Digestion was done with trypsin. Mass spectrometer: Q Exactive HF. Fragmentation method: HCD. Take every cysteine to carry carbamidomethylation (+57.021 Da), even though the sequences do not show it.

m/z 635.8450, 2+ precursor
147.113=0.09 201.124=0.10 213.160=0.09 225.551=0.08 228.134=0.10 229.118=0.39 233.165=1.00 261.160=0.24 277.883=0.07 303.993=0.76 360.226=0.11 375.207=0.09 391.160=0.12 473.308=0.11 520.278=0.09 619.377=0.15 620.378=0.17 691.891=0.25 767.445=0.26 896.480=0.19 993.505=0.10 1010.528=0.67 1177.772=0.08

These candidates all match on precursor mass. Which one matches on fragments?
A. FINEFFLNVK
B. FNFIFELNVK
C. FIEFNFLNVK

FINEFFLNVK, labeled A. b and y ions with a match: 9 for A, 4 for B and 6 for C.

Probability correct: 0.99
Marked peaks: y1 at 147.113, int(IN) at 228.134, a2 at 233.165, b2 at 261.160, y3 at 360.226, b3 at 375.207, int(NEF) at 391.160, y4 at 473.308, y5 at 620.378, y6 at 767.445, y7 at 896.480, y8-NH3 at 993.505, y8 at 1010.528